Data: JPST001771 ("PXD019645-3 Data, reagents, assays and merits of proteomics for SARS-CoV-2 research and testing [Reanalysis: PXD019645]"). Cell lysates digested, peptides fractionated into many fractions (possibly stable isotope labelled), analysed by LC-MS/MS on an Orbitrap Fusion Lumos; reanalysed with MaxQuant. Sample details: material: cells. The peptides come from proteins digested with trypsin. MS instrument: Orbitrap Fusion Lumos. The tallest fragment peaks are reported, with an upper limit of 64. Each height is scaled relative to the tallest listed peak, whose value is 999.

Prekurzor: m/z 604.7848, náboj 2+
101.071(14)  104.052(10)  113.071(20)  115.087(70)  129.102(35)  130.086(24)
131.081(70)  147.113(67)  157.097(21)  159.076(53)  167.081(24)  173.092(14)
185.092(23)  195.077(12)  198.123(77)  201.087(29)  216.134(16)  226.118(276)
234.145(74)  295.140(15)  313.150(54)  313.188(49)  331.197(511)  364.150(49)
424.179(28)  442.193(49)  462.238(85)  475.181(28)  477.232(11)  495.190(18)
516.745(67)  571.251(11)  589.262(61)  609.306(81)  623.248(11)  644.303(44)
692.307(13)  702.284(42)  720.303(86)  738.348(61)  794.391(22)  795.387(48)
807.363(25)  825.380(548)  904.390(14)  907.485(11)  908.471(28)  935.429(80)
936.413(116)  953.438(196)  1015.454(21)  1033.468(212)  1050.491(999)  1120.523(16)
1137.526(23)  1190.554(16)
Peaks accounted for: 101.071 = imm Q | 104.052 = imm M | 129.102 = y1-H2O | 130.086 = y1-NH3 | 131.081 = a2 | 147.113 = y1 | 157.097 = int. SP-CO | 159.076 = b2 | 167.081 = int. SP-H2O | 185.092 = int. SP | 198.123 = int. PQ-CO | 216.134 = y2-H2O | 226.118 = int. PQ | 234.145 = y2 | 295.140 = int. SPQ-H2O | 313.150 = int. SPQ | 313.188 = y3-H2O | 331.197 = y3 | 364.150 = int. SEF | 442.193 = int. PQSE | 462.238 = y4 | 495.190 = int. SEFM | 516.745 = y9-H2O++ | 589.262 = int. PQSEF | 609.306 = y5 | 720.303 = int. PQSEFM | 738.348 = y6 | 807.363 = y7-H2O | 825.380 = y7 | 935.429 = y8-H2O | 936.413 = y8-NH3 | 953.438 = y8 | 1033.468 = y9-NH3 | 1050.491 = y9 | 1137.526 = y10
Best candidate: ASPQSEFMPSK (prob. 0.99)
Elemental formula: C52H81N13O18S
Calculated mass: 1207.5543 Da
Precursor error: +0.6 ppm
Explained intensity: 89%
Backbone bonds with an ion: 10 of 10
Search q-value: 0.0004
Measured neutral mass: 1207.555 Da
Order not shown by the fragments: none